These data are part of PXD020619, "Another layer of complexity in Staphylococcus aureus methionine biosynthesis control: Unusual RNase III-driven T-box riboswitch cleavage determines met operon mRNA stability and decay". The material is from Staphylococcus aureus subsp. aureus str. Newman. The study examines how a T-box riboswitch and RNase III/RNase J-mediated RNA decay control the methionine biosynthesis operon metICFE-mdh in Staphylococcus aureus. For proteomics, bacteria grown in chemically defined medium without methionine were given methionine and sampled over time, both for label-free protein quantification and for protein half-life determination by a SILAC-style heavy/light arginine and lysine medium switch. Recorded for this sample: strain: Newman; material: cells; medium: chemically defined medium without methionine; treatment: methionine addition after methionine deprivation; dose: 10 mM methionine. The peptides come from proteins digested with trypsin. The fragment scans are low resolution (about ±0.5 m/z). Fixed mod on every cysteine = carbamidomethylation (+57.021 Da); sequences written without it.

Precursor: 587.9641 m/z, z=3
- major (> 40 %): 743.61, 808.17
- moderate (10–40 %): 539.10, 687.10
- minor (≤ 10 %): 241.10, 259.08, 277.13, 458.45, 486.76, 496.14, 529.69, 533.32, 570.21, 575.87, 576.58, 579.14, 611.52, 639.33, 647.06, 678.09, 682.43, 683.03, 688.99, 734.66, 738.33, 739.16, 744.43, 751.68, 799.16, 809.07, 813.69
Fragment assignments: 259.08 y2-H2O or b4++ | 277.13 y2 | 539.10 b13+++ | 687.10 b11++ | 743.61 b12++ | 808.17 b13++
What it could be:
1. K[Label:13C(6)15N(2)]DK[Label:13C(6)15N(2)]EGVFHTQWIEE: 0.99
Modified residues: a heavy SILAC label on K1 and a heavy SILAC label on K3
Formula: C67[13C]12H116N16[15N]4O25
Calculated mass: 1760.8704 Da
Mass error: +0.0 ppm
Matched intensity: 76%
Cleavages seen: 3 of 13
From protein: 6-phosphogluconate dehydrogenase, decarboxylating (gnd, Q931R3)
Neutral mass: 1760.870 Da
Order not shown by the fragments: K1-W11